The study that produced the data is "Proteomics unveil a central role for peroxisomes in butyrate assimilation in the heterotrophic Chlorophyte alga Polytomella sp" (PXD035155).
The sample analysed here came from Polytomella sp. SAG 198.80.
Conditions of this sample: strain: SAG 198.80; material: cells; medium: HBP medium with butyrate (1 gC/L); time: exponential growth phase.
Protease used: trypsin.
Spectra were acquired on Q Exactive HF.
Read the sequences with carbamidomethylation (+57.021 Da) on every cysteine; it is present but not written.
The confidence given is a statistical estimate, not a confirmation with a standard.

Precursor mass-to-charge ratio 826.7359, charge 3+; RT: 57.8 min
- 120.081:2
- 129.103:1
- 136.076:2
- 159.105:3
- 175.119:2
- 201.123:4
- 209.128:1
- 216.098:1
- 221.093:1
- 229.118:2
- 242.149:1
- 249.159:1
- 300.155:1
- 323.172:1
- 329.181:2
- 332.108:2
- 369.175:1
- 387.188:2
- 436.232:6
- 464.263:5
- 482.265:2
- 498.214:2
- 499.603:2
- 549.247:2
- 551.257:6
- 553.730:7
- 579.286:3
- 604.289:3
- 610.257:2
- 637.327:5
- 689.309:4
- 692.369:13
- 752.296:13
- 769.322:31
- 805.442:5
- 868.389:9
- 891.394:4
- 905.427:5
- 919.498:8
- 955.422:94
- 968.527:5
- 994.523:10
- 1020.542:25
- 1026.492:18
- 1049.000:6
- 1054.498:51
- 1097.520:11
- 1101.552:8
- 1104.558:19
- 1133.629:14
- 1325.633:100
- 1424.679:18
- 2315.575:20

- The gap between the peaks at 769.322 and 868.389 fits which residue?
  Observed difference: 99.067. Matching residue: valine (V). Residue mass: 99.068.

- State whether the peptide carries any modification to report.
  Yes. Modification entry: dioxidation on W17.

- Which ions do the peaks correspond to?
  {"120.081": "imm F", "175.119": "y1", "201.123": "a2", "229.118": "b2", "300.155": "b3", "332.108": "int TDD", "369.175": "b4-H2O", "387.188": "b4", "436.232": "y3", "482.265": "b5-H2O", "551.257": "y4", "637.327": "b6", "689.309": "int PLFTDD", "752.296": "y5-NH3", "769.322": "y5", "868.389": "y6", "955.422": "y7", "994.523": "b9", "1054.498": "y8", "1325.633": "b12", "1424.679": "b13"}

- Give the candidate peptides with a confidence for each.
  1. DLASIHPLFTDDVVSVW[Dioxidation]DFNR 90%

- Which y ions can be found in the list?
  y1, y3, y4, y5, y6, y7 and y8.

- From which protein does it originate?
  argininosuccinate lyase (PPAR00522_LOCUS21119, A0A7S0VKC7, Polytomella parva), residues 451 to 471.